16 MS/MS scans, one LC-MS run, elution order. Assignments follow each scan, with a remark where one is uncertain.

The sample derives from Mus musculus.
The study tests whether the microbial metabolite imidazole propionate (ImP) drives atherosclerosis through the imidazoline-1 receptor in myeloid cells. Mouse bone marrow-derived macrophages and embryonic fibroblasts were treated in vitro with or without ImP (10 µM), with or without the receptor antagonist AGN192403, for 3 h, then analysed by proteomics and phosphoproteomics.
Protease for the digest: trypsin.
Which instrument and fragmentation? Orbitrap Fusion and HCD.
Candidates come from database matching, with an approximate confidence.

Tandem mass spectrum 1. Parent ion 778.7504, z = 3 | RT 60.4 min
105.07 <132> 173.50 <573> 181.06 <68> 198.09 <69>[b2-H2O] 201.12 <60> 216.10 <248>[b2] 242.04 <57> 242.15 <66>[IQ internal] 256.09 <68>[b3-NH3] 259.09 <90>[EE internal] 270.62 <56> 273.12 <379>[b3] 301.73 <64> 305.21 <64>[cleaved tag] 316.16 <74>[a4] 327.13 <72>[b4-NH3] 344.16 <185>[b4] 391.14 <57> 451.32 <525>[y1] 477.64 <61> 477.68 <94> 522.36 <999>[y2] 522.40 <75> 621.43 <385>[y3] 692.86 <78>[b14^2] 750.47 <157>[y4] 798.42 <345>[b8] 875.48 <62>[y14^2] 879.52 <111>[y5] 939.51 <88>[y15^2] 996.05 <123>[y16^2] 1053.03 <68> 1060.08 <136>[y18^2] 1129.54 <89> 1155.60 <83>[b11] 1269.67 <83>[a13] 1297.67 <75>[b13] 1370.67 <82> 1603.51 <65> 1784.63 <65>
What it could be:
1. SQGAIQGRPPYAASAEEVAK[TMTpro] - very high
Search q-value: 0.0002 | Protein's organism: Mus musculus | Measured neutral mass: 2333.229 Da

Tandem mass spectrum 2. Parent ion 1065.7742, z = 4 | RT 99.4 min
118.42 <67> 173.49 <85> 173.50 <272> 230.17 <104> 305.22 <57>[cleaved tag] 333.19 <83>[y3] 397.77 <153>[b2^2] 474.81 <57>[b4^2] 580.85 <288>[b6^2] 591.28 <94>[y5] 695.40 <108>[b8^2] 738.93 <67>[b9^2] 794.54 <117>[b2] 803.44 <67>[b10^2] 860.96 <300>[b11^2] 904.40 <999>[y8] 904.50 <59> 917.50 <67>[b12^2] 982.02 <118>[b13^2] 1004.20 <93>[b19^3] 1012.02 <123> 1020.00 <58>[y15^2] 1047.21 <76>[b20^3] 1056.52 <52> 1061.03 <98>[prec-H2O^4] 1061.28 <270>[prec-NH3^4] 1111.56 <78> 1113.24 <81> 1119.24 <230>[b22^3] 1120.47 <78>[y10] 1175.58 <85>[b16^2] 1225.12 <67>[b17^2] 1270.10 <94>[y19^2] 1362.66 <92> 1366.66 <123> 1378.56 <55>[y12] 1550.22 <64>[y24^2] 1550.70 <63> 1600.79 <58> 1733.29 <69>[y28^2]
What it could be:
1. [TMTpro]-GK[TMTpro]PGPDTQSEDIEEEEVK[TMTpro]EETDPSEEESAR selected as M+1 - very high
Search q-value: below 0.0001 | Protein's organism: Mus musculus | Measured neutral mass: 4259.068 Da (M+1 peak)

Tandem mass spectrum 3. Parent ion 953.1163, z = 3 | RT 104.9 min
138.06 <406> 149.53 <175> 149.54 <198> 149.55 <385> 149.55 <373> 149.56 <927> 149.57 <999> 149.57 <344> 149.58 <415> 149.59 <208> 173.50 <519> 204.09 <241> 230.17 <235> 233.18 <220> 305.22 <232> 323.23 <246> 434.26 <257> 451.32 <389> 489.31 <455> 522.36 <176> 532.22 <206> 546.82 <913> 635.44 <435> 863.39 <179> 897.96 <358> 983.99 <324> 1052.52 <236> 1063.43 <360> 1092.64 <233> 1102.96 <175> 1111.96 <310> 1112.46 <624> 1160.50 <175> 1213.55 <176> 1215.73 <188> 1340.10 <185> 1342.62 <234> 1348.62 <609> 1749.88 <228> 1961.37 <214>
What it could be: no reliable match
Measured neutral mass: 2856.327 Da

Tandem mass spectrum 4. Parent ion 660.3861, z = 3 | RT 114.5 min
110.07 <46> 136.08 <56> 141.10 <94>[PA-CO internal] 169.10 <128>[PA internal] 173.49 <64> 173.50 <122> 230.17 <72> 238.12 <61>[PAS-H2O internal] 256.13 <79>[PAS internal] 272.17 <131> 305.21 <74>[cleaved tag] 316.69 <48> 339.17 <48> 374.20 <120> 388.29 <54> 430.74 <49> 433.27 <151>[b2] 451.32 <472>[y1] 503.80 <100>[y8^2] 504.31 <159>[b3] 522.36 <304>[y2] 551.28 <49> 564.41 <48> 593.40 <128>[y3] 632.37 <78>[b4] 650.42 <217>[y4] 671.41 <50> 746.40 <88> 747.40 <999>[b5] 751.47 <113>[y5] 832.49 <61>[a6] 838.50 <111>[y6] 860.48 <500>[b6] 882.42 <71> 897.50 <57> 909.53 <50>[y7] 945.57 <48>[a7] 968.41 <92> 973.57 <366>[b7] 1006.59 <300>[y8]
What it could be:
1. [TMTpro]-GAAQN[Deamidated]IIPASTGAAK[TMTpro] - very high
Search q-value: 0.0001 | Measured neutral mass: 1978.136 Da

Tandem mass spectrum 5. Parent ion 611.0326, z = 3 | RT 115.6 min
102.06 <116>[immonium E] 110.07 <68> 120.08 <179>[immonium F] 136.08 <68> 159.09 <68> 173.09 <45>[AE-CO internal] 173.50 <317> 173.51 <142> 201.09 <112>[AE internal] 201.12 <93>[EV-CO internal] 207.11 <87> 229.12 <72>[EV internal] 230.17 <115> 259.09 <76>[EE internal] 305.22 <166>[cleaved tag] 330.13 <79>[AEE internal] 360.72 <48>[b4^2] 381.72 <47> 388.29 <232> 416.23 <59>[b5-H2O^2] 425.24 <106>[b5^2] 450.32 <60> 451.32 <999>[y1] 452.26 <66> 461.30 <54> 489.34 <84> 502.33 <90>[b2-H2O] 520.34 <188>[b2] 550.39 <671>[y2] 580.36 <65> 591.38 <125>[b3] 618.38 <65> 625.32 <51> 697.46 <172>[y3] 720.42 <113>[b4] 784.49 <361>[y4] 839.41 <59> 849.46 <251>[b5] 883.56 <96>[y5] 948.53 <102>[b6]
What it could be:
1. SK[TMTpro]AEEVVSFVK[TMTpro] - very high
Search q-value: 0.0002 | Protein's organism: Mus musculus | Measured neutral mass: 1830.076 Da

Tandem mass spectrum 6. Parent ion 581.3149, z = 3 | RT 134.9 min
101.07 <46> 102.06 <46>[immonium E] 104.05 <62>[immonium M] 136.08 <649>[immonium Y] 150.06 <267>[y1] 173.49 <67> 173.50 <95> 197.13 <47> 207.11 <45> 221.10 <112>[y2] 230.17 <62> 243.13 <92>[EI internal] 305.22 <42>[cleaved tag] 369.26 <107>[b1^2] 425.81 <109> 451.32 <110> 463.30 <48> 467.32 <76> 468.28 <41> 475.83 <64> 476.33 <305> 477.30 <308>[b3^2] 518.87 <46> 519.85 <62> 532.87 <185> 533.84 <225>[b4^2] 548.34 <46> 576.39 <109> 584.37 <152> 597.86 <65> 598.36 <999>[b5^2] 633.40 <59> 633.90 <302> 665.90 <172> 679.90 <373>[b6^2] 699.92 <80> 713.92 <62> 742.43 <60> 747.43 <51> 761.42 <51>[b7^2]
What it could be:
1. [TMTpro]-K[TMTpro]SEIEYYAM - very high
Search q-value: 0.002 | Protein's organism: Mus musculus | Measured neutral mass: 1740.923 Da

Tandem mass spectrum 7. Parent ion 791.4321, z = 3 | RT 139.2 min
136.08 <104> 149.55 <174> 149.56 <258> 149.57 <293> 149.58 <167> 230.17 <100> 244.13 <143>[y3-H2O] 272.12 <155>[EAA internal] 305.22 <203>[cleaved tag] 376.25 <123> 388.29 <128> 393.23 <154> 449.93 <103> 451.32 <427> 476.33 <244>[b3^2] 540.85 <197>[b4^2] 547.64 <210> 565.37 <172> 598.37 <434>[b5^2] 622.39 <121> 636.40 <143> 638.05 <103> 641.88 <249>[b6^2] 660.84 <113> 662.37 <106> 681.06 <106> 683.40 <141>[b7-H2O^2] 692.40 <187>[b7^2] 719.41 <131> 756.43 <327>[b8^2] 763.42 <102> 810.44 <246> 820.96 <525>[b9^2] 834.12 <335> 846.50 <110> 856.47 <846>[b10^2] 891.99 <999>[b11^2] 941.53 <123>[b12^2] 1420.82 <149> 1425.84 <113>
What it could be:
1. [TMTpro]-TLK[TMTpro]EDSTQEAAVLN[Deamidated]GVS selected as M+1 - high
Protein's organism: Mus musculus | Measured neutral mass: 2371.274 Da (M+1 peak)

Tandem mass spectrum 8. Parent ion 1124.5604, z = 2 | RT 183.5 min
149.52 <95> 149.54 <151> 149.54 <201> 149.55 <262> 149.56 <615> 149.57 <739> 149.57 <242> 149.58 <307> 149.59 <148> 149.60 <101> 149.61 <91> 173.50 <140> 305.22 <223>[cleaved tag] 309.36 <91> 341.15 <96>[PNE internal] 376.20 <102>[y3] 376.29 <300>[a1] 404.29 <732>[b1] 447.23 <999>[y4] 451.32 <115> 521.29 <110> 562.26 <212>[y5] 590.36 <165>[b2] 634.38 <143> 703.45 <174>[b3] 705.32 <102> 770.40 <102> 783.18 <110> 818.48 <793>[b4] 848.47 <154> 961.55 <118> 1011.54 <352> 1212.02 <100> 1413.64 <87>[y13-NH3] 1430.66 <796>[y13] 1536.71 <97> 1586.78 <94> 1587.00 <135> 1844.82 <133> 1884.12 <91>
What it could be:
1. [TMTpro]-VWLDPNETNEIAN[Deamidated]ANSR - high
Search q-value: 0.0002 | Protein's organism: Mus musculus | Measured neutral mass: 2247.106 Da

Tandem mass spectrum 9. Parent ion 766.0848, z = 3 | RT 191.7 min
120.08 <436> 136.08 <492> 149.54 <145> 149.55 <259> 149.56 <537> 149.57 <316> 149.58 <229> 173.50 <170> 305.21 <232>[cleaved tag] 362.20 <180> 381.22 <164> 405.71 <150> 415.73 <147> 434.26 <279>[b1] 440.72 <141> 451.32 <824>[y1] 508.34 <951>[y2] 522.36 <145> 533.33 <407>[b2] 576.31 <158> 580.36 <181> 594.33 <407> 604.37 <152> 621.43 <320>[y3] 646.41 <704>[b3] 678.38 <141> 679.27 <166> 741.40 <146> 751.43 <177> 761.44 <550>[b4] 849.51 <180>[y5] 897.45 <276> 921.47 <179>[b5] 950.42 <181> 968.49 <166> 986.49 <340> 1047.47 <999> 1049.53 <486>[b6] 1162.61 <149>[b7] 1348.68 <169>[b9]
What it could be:
1. [TMTpro]-Q[Deamidated]VIDC[Carbamidomethyl]QLADVNNLGK[TMTpro] - very high
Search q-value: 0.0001 | Protein's organism: Mus musculus | Measured neutral mass: 2295.233 Da

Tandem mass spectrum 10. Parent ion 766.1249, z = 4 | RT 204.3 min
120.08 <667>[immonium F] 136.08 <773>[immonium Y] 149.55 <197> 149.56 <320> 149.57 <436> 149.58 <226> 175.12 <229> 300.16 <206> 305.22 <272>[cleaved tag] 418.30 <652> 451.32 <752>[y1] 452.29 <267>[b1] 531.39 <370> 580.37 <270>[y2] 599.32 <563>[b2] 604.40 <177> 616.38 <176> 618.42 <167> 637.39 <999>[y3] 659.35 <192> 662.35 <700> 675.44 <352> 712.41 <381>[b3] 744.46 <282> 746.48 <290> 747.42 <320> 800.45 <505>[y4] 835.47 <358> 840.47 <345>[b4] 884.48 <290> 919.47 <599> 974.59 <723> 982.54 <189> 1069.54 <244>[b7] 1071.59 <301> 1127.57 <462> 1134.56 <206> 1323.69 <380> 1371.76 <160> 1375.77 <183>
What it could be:
1. [TMTpro]-FM[Oxidation]IQGGDFSNQN[Deamidated]GTGGESIYGEK[TMTpro] - low
2. [TMTpro]-FM[Oxidation]IQGGDFSNQNGTGGESIYGEK[TMTpro] selected as M+1 - very low
3. [TMTpro]-FM[Oxidation]IQGGDFSN[Deamidated]QNGTGGESIYGEK[TMTpro] - very low
Protein's organism: Mus musculus | Measured neutral mass: 3060.470 Da

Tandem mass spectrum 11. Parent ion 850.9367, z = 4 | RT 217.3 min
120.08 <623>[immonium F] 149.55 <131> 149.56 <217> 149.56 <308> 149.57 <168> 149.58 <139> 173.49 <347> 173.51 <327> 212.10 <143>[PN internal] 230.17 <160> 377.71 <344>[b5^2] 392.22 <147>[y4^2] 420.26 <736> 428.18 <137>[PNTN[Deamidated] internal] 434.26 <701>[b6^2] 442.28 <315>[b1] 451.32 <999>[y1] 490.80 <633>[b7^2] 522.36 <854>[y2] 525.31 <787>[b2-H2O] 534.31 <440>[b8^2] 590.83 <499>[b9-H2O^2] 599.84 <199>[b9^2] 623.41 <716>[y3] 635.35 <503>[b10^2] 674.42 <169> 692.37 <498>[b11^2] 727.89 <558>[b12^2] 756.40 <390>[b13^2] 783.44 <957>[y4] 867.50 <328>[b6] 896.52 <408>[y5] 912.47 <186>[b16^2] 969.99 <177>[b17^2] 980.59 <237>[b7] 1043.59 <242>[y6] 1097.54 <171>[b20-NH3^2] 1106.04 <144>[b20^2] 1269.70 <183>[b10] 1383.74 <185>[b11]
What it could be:
1. [TMTpro]-HTGPGILSMANAGPNTN[Deamidated]GSQFFIC[Carbamidomethyl]TAK[TMTpro] - high
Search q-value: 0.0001 | Protein's organism: Mus musculus | Measured neutral mass: 3399.718 Da

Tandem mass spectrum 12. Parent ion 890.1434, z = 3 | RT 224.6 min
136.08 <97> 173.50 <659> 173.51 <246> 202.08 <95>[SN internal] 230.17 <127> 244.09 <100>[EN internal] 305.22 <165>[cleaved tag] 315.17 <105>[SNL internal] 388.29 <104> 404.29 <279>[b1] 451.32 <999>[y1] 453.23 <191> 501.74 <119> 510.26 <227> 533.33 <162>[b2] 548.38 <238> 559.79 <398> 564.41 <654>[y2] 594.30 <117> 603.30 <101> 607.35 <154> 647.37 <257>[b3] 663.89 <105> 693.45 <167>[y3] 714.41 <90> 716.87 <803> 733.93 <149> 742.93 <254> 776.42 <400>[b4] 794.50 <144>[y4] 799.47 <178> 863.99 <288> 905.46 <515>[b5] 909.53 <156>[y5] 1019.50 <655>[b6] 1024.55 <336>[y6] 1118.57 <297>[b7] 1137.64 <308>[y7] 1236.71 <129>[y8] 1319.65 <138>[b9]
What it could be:
1. [TMTpro]-VENQ[Deamidated]ENVSNLVIDDTELK[TMTpro] - high
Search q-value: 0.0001 | Protein's organism: Mus musculus | Measured neutral mass: 2667.408 Da

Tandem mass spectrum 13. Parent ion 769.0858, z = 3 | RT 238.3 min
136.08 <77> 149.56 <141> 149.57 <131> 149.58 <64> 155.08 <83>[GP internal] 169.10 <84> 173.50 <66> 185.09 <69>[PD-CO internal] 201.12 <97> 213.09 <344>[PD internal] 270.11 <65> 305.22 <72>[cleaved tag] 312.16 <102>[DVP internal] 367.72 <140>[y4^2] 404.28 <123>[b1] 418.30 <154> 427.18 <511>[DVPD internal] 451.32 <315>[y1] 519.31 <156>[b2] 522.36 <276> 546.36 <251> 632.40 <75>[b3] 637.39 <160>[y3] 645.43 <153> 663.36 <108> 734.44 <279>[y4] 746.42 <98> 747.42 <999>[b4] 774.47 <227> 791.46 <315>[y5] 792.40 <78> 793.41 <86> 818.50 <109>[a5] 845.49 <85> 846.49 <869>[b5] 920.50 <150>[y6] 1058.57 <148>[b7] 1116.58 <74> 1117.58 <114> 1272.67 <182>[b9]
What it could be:
1. [TMTpro]-VDIDVPDVDIEGPEGK[TMTpro] - low
2. [TMTpro]-VDIDVPDVNIEGPDAK[TMTpro] selected as M+1 - very low
Measured neutral mass: 2304.236 Da

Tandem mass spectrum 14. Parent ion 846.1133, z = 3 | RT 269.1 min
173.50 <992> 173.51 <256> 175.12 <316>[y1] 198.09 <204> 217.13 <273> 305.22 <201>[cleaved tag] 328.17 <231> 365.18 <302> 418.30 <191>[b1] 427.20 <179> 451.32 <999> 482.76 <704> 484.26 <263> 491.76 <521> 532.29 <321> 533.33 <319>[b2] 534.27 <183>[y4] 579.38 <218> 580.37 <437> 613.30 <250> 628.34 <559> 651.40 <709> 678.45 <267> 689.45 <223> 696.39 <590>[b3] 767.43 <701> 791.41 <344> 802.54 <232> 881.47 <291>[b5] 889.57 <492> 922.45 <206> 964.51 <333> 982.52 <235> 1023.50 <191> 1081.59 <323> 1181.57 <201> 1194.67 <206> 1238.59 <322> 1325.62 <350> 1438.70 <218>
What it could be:
1. [TMTpro]-LDYGQHVVAGTPGRVFDMIR selected as M+1 - moderate
Measured neutral mass: 2535.318 Da (M+1 peak)

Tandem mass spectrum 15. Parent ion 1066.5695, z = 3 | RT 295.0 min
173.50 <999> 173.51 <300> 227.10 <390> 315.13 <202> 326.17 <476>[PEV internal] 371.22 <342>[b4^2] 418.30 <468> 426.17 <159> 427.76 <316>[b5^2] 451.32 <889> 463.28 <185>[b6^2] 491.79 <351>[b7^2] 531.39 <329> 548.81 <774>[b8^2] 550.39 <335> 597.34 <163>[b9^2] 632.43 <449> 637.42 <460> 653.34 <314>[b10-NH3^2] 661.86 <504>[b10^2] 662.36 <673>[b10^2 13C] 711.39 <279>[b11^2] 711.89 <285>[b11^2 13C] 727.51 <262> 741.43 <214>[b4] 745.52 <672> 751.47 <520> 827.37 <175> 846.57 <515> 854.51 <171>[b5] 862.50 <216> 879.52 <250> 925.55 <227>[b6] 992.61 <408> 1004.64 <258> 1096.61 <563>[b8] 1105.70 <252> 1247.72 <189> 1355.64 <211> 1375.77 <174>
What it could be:
1. [TMTpro]-HIADLAGNPEVILPVPAFNVINGGSHAGN - high
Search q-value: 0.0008 | Measured neutral mass: 3196.687 Da

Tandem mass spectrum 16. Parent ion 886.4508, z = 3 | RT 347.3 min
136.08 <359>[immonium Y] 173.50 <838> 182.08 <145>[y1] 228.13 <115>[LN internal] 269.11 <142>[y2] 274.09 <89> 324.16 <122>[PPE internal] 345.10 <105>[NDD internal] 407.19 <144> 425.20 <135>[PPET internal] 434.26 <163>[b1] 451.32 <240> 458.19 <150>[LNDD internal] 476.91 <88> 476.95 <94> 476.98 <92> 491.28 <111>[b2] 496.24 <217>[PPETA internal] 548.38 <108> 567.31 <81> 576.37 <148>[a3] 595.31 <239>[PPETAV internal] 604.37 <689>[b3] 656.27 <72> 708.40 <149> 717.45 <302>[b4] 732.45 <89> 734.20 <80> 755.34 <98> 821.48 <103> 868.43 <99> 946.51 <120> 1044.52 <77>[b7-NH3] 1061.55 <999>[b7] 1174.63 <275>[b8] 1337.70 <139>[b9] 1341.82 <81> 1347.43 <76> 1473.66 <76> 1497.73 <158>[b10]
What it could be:
1. [TMTpro]-EGILNDDIYC[Carbamidomethyl]PPETAVLLASY - very high
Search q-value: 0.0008 | Protein's organism: Mus musculus | Measured neutral mass: 2656.331 Da